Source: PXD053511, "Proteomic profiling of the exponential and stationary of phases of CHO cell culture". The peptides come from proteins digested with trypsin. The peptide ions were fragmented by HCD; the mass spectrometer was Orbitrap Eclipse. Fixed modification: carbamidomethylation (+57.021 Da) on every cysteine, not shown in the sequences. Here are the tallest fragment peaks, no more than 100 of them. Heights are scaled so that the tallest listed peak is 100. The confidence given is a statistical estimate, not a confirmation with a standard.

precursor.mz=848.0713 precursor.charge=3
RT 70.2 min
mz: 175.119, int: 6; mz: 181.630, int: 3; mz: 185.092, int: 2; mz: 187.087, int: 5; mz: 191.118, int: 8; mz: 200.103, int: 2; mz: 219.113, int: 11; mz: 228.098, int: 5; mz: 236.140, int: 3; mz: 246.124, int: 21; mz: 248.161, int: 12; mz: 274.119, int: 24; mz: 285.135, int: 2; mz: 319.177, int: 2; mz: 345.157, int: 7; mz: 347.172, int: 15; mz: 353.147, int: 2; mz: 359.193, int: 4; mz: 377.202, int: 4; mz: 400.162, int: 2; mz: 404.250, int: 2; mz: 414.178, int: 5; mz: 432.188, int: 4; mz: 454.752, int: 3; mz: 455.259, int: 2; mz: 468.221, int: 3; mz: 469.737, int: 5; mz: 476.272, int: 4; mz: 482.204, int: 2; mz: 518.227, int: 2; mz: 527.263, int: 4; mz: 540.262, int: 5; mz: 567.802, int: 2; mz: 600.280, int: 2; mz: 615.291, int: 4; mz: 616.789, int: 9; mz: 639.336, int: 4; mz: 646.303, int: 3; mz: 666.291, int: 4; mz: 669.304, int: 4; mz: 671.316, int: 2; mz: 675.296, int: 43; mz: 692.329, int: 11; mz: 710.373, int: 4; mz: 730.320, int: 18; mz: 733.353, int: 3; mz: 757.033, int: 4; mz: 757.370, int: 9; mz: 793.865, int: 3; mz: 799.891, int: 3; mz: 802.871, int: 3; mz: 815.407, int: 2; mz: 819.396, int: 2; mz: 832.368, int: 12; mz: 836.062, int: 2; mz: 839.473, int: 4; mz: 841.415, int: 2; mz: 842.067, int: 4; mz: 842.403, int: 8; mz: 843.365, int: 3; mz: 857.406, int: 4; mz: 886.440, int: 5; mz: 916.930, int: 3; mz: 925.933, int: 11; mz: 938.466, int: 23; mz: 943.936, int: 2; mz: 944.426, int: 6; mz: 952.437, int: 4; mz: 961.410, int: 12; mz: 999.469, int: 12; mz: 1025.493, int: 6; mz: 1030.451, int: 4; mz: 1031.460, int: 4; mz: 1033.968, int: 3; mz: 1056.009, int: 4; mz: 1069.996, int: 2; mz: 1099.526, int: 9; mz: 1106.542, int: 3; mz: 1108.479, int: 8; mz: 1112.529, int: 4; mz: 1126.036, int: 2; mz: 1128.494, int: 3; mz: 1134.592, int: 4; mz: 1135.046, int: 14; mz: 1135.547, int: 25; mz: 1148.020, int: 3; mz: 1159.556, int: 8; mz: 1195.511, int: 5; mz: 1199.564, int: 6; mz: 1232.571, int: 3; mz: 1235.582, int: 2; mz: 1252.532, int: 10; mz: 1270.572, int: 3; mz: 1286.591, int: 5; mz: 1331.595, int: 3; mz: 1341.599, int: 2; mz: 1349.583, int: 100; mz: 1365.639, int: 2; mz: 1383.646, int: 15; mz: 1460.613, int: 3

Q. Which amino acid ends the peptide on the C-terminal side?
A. K (lysine).

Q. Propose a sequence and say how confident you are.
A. SWASLFHDSKPSSSSPMAYVETK (0.99)

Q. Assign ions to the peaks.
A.
mz,ion
185.092,int(PS)
246.124,a2
248.161,y2
274.119,b2
285.135,int(FH)
345.157,b3
359.193,y3-H2O
377.202,y3
400.162,int(FHD)
414.178,b4-H2O
432.188,b4
468.221,int(HDSK)
469.737,y8++
476.272,y4
527.263,b5-H2O
600.280,y11++
639.336,y5
710.373,y6
733.353,y20+++
757.033,y21+++
757.370,y21+++ M+1
793.865,b15-H2O++
799.891,y15++
802.871,b15++
841.415,y7
842.067,prec-H2O+++
842.403,prec-H2O+++ M+1
857.406,y16++
925.933,y17++
938.466,y8
944.426,b8
952.437,b18++
999.469,y18++
1025.493,y9
1031.460,b9
1033.968,b19++
1056.009,y19++
1099.526,y20++
1112.529,y10
1126.036,y21-H2O++
1135.046,y21++
1135.547,y21++ M+1
1148.020,b21++
1159.556,b10
1199.564,y11
1286.591,y12
1365.639,y13-H2O
1383.646,y13
Further peaks fit a co-eluting peptide: FAQPGSFEYEYAMR, 2+, precursor 848.38. Ions: y1 175.119, b2 219.113, b3 347.172, y4 540.262, y5 669.304, y6 832.368, y7 961.410, y8 1108.479, y9 1195.511, y10 1252.532, y11 1349.583